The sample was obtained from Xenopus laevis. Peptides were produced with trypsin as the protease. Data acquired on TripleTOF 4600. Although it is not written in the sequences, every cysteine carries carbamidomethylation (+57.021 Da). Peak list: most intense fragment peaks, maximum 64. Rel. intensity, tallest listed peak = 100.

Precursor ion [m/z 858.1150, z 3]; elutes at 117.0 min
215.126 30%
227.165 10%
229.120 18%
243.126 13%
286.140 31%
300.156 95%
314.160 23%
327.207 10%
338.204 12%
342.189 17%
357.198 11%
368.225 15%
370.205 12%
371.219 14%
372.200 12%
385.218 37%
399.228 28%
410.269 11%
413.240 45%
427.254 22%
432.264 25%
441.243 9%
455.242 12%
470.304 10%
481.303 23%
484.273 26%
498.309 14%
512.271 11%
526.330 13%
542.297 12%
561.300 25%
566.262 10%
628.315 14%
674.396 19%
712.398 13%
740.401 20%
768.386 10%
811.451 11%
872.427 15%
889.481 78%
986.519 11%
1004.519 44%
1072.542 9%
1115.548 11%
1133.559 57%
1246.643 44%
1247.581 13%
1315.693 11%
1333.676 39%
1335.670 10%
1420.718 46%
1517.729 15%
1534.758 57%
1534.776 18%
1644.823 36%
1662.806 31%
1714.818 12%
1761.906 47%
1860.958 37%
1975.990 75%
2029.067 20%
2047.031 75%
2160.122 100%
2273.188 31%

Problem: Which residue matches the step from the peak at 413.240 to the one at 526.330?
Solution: The separation is 113.090, consistent with leucine or isoleucine (L/I) at residue mass 113.084.

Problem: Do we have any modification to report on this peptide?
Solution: Nope.

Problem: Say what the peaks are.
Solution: y3 +KER = 432.264, y4 +E = 561.300, y5 +I = 674.396, y7 +SQ = 889.481, y8 +D = 1004.519, y9 +E = 1133.559, y10 +L = 1246.643, y11 +S = 1333.676, y12 +S = 1420.718, y13 +N = 1534.758, y14 +Q = 1662.806, y15 +V = 1761.906, y16 +V = 1860.958, y17 +D = 1975.990, y18 +A = 2047.031, y19 +L = 2160.122, y20 +I = 2273.188, b3 +AVE = 300.156, b4 +I = 413.240, b5 +L = 526.330, b7 +AD = 712.398, b8 +V = 811.451, y8-H2O = 986.519, y9-H2O = 1115.548, y13-NH3 = 1517.729, y14-H2O = 1644.823, y15-H2O++ = 872.427, int(VE) = 229.120, int(VVQ) = 327.207, int(LADV) = 399.228

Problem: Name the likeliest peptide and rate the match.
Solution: AVEILADVVQNSSLEDSQIEKER
Certainty: 99%

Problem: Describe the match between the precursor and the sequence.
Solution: Referenced to the computed m/z of 858.1082, the error is +7.9 ppm.

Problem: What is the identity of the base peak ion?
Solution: m/z 2160.122 is y19: the last 19 residues (LADVVQNSSLEDSQIEKER), charge 1+.

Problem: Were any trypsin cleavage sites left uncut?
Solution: The chain stayed uncut after K21, which makes 1.

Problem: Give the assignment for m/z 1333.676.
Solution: Peak m/z 1333.676 -> y11: the last 11 residues (SLEDSQIEKER), charge 1+.